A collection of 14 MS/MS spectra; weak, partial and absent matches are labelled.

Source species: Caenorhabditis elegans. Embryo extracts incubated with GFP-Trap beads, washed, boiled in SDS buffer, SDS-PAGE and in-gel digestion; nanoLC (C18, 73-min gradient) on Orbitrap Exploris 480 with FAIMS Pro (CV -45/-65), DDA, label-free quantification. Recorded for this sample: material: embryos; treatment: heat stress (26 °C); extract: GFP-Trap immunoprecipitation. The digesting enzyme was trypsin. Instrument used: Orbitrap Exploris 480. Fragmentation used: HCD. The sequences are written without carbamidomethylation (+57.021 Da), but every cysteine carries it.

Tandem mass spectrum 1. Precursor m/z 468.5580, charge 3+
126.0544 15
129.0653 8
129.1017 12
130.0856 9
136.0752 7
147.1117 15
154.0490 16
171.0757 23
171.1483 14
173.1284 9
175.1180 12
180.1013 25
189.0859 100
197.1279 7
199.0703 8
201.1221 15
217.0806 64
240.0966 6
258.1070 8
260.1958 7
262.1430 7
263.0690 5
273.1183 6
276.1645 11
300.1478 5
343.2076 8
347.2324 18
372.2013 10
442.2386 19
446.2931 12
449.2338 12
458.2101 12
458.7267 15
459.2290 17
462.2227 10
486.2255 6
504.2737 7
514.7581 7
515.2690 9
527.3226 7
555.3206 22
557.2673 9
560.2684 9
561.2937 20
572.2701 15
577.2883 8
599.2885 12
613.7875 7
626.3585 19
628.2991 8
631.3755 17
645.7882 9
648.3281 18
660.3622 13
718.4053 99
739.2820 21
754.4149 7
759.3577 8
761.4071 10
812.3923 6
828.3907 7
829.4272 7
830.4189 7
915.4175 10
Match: LM(+15.99)DLSTQHDATR
Estimated probability: 0.90
Peak annotations:
572.2701: y10^2+
175.1180: y1
458.2101: y8^2+
599.2885: y5
276.1645: y2
915.4175: y8
462.2227: y4
645.7882: y11^2+
197.1279: b2-CH4SO
514.7581: y9^2+
613.7875: y11-CH4SO^2+
828.3907: y7
300.1478: y5^2+

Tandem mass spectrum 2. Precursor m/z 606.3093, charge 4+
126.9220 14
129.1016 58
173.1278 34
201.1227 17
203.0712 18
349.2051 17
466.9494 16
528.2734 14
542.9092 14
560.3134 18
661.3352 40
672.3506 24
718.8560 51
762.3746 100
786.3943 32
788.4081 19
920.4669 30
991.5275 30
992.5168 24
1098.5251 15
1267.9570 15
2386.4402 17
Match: SLKDVENLSDSDKAGCLLQTTK
Estimated probability: 0.90
Peak annotations:
762.3746: y14^2+
129.1016: y1-H2O
718.8560: y13^2+
661.3352: y12^2+
173.1278: a2
786.3943: b7
991.5275: y9
672.3506: b6
560.3134: y10^2+
201.1227: b2
349.2051: y3

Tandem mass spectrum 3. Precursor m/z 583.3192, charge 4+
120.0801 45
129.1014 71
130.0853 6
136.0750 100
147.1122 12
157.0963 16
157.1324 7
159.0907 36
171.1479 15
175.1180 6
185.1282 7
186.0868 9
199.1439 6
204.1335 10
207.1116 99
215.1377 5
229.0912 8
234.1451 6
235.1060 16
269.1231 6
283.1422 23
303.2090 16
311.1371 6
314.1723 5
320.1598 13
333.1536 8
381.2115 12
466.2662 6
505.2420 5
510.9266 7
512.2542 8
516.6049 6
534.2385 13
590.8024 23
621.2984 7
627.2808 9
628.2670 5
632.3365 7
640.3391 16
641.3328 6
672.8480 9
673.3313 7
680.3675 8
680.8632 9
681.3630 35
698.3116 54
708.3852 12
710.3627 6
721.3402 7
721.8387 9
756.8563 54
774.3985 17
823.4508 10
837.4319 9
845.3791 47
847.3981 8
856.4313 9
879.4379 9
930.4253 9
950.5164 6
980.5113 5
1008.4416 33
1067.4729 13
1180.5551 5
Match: KFQDTVHPLNVTLEELYVGK
Estimated probability: 0.90
Peak annotations:
136.0750: imm. Y
129.1014: y1-H2O
120.0801: imm. F
590.8024: b10^2+
640.3391: b11^2+
320.1598: YVG internal
708.3852: y6
147.1122: y1
204.1335: y2
837.4319: y7
680.8632: y12-NH3^2+
856.4313: b7
680.3675: y12-H2O^2+
950.5164: y8
466.2662: y4
130.0853: y1-NH3

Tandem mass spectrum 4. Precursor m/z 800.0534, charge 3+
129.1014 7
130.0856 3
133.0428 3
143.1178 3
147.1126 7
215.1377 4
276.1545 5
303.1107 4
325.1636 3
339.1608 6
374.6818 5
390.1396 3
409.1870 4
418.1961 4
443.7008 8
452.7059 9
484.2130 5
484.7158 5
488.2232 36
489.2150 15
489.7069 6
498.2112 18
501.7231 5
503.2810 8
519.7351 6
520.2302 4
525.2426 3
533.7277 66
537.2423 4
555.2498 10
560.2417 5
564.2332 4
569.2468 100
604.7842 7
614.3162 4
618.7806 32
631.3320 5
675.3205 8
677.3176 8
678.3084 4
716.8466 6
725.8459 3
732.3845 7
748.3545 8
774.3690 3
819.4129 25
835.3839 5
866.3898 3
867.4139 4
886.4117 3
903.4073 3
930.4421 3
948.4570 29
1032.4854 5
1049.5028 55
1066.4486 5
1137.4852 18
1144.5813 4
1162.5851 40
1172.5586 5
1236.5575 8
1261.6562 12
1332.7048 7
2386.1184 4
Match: HAHM(+15.99)AIASCAAVITESTQNLEK
Estimated probability: 0.99
Peak annotations:
569.2468: b11^2+
533.7277: b10^2+
1049.5028: y9
1162.5851: y10
618.7806: b12^2+
948.4570: y8
819.4129: y7
1137.4852: b11
498.2112: b9^2+
1261.6562: y11
503.2810: y4
1236.5575: b12
748.3545: b7
677.3176: b6
675.3205: b13^2+
732.3845: y6
129.1014: y1-H2O
1332.7048: y12
147.1126: y1
339.1608: b6^2+
716.8466: b14-H2O^2+
1066.4486: b10
276.1545: y2
835.3839: b8
374.6818: b7^2+
1032.4854: y9-NH3
631.3320: y5
560.2417: b11-H2O^2+
1172.5586: b12-CH4SO
215.1377: IT internal
1144.5813: y10-H2O
409.1870: b8-H2O^2+
614.3162: y5-NH3
418.1961: b8^2+
303.1107: CAA internal
564.2332: b5
930.4421: y8-H2O
725.8459: b14^2+
130.0856: y1-NH3
133.0428: imm. C(cam)
390.1396: ASCA internal

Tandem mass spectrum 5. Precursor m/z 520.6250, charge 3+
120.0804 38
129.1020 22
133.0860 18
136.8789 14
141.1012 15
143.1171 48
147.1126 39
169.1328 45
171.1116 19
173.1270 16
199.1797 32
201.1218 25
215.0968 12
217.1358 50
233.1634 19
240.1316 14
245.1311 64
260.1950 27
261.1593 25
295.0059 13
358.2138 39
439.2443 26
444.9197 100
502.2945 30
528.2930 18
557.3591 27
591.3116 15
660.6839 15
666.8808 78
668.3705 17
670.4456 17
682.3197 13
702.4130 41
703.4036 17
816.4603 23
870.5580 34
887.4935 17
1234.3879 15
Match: LMLFPAANSLNQLK
Estimated probability: 0.99
Peak annotations:
245.1311: b2
217.1358: a2
702.4130: y6
147.1126: y1
358.2138: b3
120.0804: imm. F
502.2945: y4
260.1950: y2
816.4603: y7
129.1020: y1-H2O
528.2930: y10^2+
887.4935: y8
240.1316: PAA internal

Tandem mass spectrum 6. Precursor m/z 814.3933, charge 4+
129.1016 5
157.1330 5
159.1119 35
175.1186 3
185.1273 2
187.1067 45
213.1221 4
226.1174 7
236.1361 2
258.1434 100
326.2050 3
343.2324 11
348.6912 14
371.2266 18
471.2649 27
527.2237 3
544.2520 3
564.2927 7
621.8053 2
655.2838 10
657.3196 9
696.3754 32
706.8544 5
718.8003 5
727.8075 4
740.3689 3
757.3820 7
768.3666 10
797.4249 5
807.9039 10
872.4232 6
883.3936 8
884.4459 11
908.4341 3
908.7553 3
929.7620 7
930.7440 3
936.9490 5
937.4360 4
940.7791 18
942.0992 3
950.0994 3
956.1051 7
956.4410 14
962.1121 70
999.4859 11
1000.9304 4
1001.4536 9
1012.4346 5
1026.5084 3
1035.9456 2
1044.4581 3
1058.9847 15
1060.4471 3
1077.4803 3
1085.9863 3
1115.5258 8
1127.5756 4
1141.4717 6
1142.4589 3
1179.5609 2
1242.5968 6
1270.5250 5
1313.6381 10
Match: SVALPPGM(+15.99)QQIDEEETTVADKDSTPQPQAR
Estimated probability: 0.99
Peak annotations:
258.1434: b3
962.1121: y26^3+
187.1067: b2
159.1119: a2
696.3754: y6
471.2649: y4
371.2266: b4
1058.9847: y19^2+
348.6912: y6^2+
343.2324: a4
999.4859: y9
884.4459: y8
1313.6381: y12
807.9039: y15^2+
655.2838: PPGM(+15.99)QQ internal
657.3196: y12^2+
1001.4536: y18^2+
1115.5258: y20^2+
757.3820: y14^2+
226.1174: PQ internal
564.2927: y10^2+
929.7620: y25^3+
1242.5968: y11
872.4232: y16^2+
157.1330: AL-CO internal
706.8544: y13^2+
797.4249: y7
936.9490: y17^2+
1127.5756: y10
527.2237: PPGM(+15.99)Q internal
175.1186: y1
621.8053: y11^2+
236.1361: y4^2+
185.1273: AL internal
1179.5609: y21^2+

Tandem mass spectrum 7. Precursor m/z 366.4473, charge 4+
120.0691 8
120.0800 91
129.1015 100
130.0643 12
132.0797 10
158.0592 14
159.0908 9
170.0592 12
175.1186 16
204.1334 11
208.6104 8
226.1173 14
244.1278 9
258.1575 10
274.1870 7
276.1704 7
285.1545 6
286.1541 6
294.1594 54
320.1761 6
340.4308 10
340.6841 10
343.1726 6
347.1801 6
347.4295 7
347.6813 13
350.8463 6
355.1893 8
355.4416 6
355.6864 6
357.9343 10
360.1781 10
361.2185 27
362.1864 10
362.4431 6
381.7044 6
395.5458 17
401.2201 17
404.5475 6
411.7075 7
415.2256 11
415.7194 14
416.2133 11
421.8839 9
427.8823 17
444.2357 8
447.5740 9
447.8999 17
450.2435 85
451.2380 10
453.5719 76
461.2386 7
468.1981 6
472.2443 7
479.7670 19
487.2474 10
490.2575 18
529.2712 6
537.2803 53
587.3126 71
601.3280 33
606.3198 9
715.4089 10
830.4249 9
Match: NFKDKDKPESVR
Estimated probability: 0.99
Peak annotations:
120.0800: imm. F
450.2435: y11^3+
587.3126: y5
294.1594: y5^2+
537.2803: y9^2+
601.3280: y10^2+
361.2185: y3
479.7670: y8^2+
490.2575: y4
401.2201: y10^3+
175.1186: y1
415.7194: y7^2+
487.2474: KDKD internal
362.1864: prec-NH3^4+
715.4089: y6
244.1278: KD internal
830.4249: y7
472.2443: y4-H2O
274.1870: y2
276.1704: FK internal
285.1545: y5-H2O^2+
320.1761: y8^3+

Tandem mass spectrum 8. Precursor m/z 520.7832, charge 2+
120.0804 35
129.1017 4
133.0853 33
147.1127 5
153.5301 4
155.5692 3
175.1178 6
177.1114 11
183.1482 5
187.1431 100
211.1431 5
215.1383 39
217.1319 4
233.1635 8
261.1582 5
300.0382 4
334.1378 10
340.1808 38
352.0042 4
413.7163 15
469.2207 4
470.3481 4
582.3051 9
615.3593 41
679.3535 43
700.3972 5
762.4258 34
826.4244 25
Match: TIFPLFM(+15.99)R
Estimated probability: 0.99
Peak annotations:
187.1431: a2
679.3535: y5
615.3593: y5-CH4SO
215.1383: b2
340.1808: y5^2+
120.0804: imm. F
762.4258: y6-CH4SO
826.4244: y6
413.7163: y6^2+
582.3051: y4
233.1635: IF-CO internal
175.1178: y1
183.1482: PL-CO internal
211.1431: PL internal
261.1582: IF internal
469.2207: y3

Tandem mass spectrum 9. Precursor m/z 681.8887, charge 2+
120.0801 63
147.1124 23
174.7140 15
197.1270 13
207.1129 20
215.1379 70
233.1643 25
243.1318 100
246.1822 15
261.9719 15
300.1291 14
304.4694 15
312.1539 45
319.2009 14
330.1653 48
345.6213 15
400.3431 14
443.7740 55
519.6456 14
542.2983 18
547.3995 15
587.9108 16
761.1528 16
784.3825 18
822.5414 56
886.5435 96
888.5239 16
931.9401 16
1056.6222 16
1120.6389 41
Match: IESFPLM(+15.99)AIVVK
Estimated probability: 0.90
Peak annotations:
243.1318: b2
886.5435: y8
215.1379: a2
120.0801: imm. F
822.5414: y8-CH4SO
443.7740: y8^2+
330.1653: b3
312.1539: b3-H2O
1120.6389: y10
147.1124: y1
542.2983: PLM(+15.99)AI internal
246.1822: y2

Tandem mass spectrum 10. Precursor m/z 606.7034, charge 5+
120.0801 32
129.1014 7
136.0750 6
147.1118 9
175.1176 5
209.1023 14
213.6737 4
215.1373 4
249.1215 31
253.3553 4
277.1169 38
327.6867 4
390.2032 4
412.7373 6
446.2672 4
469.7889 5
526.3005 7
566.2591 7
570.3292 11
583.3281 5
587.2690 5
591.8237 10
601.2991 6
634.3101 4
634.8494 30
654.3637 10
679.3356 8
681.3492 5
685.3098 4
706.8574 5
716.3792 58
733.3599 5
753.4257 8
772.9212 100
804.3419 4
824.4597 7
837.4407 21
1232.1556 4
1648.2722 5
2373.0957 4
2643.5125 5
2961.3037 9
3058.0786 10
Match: AHIEDLLAEHKEEM(+15.99)NAMNLAVAHSLAR
Estimated probability: 0.75
Next best: AHIEDLLAEHKEEMNAM(+15.99)NLAVAHSLAR (0.15)
These differ only in where the modification sits.
Peak annotations for the leading candidate:
209.1023: b2
591.8237: y11^2+
654.3637: y6
753.4257: y7
679.3356: b6
824.4597: y8
566.2591: b5
526.3005: y10^2+
412.7373: y8^2+
583.3281: y5
175.1176: y1
327.6867: y6^2+
446.2672: y4
634.3101: y17^3+

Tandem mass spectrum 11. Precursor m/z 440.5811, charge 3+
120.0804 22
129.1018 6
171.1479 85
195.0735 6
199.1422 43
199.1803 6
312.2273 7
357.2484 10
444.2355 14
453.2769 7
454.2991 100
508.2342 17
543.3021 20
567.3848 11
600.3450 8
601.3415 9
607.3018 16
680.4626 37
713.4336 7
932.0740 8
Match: NKPLFLVM(+15.99)WR
Estimated probability: 0.90
Peak annotations:
120.0804: imm. F
543.3021: y4-CH4SO
508.2342: y3
607.3018: y4
444.2355: y3-CH4SO
600.3450: b5
453.2769: b4
713.4336: b6

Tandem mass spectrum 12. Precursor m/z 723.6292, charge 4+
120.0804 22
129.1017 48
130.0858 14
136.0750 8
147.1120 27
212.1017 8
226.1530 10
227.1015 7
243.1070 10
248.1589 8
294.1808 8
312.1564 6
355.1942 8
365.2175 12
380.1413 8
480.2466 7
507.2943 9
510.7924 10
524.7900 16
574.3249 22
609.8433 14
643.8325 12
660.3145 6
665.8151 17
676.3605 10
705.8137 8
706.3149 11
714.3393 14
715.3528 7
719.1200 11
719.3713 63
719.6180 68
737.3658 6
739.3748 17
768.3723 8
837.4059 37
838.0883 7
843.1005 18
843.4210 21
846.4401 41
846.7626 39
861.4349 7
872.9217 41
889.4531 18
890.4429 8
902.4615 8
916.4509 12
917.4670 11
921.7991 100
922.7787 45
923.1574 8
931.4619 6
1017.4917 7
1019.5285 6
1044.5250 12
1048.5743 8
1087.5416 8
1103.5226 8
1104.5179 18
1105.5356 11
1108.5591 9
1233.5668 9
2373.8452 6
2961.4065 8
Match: KPEPRPETIVAGGSGEDRIPEPVDAFK
Estimated probability: 0.99
Peak annotations:
921.7991: y26^3+
719.6180: prec-NH3^4+ iso1
719.3713: prec-NH3^4+
129.1017: y1-H2O
846.4401: y24^3+
872.9217: y17^2+
837.4059: y16^2+
147.1120: y1
574.3249: b10^2+
120.0804: imm. F
843.1005: b24^3+
889.4531: y25^3+
739.3748: b21^3+
524.7900: b9^2+
609.8433: b11^2+
130.0858: y1-NH3
365.2175: y3
643.8325: y11^2+
917.4670: b8-H2O
719.1200: prec-H2O^4+
676.3605: y6
226.1530: b2
1108.5591: b21^2+
355.1942: b3
902.4615: y8
1048.5743: b9
294.1808: y2
227.1015: PE internal
480.2466: y4
312.1564: PVD internal

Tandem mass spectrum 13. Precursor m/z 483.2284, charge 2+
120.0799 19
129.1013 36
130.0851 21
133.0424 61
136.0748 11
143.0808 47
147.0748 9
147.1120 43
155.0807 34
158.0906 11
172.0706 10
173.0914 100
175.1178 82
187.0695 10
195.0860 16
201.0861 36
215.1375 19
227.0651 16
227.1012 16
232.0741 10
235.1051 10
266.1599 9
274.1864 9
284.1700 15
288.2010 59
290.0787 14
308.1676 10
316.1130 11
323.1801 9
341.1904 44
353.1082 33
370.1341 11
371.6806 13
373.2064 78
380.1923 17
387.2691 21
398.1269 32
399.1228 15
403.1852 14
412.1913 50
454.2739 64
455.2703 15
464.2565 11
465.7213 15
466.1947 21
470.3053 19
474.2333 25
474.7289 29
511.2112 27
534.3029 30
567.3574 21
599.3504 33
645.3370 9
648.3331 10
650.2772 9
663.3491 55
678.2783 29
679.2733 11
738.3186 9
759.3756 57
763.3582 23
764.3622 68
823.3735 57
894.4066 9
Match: AACEM(+15.99)VIR
Estimated probability: 0.99
Peak annotations:
175.1178: y1
133.0424: imm. C(cam)
288.2010: y2
759.3756: y6-CH4SO
823.3735: y6
663.3491: y5
412.1913: y6^2+
143.0808: b2
599.3504: y5-CH4SO
534.3029: y4
387.2691: y3
470.3053: y4-CH4SO
380.1923: y6-CH4SO^2+
403.1852: y6-H2O^2+
158.0906: y1-NH3
645.3370: y5-H2O
894.4066: y7

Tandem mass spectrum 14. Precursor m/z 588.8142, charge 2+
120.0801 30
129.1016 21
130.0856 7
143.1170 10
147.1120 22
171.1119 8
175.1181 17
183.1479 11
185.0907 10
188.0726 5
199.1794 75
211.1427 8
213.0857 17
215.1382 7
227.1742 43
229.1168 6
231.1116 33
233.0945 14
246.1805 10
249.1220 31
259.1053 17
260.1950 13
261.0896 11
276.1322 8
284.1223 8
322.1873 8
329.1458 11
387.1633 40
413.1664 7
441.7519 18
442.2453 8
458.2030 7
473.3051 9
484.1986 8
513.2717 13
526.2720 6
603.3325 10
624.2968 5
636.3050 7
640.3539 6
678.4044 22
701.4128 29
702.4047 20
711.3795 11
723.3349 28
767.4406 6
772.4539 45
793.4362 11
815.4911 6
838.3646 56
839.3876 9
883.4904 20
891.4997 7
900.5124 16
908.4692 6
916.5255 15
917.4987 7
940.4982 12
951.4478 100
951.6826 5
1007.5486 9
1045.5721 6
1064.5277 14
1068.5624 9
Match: METLVIEDVK
Estimated probability: 0.90
Peak annotations:
147.1120: y1
129.1016: y1-H2O
702.4047: y6
916.5255: y8
233.0945: a2
261.0896: b2
246.1805: y2
603.3325: y5
130.0856: y1-NH3
815.4911: y7
1045.5721: y9
Likely also present: EFQAIDNVIK, 2+, precursor 588.82. Ions: y2 260.1950, y4 473.3051, y6 701.4128, y7 772.4539, y8 900.5124